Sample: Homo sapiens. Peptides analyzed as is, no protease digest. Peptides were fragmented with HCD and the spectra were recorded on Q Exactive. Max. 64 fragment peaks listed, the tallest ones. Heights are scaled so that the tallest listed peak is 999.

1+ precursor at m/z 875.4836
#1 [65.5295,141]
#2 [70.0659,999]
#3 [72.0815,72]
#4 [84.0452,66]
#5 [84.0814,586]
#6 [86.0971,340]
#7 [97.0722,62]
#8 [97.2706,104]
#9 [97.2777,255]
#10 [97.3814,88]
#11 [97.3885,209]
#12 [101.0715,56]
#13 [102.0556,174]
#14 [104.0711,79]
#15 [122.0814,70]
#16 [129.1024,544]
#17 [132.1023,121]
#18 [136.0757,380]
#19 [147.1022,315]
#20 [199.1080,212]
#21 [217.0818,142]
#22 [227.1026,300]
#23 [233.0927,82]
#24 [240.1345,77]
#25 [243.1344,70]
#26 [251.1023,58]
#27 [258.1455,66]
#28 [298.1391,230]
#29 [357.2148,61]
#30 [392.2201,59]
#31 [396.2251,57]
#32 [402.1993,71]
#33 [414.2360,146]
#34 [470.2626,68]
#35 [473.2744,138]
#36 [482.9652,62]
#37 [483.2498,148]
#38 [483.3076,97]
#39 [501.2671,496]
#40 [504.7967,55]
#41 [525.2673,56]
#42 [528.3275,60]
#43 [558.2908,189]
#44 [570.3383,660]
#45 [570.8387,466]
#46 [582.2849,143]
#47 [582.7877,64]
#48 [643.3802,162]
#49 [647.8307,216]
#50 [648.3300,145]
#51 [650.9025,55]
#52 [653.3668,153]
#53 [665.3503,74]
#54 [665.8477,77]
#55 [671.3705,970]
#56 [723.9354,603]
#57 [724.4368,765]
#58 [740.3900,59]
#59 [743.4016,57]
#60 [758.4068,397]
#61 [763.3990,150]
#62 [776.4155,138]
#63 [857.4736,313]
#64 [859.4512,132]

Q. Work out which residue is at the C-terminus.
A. Valine [V].

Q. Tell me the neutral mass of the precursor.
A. 874.476 Da, i.e. (m/z − 1.00728) × 1.

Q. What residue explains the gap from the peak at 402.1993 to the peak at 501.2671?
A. The residue mass of valine (V) is 99.0684, which matches the gap of 99.0678.

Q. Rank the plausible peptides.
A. KEGSVGLSV
Conf.: 0.99
Next best: nothing close

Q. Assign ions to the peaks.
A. 671.3705 [b7] | 84.0814 [Imm-K-NH3] | 501.2671 [b5] | 758.4068 [b8] | 86.0971 [Imm-L/I] | 857.4736 [precursor-H2O] | 558.2908 [b6] | 102.0556 [Imm-E] | 643.3802 [a7] | 653.3668 [b7-H2O] | 473.2744 [a5] | 72.0815 [Imm-V] | 402.1993 [b4] | 84.0452 [Imm-E-H2O] | 258.1455 [b2] | 357.2148 [y4-H2O] | 740.3900 [b8-H2O]

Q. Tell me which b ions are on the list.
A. b2, b4, b5, b6, b7 and b8.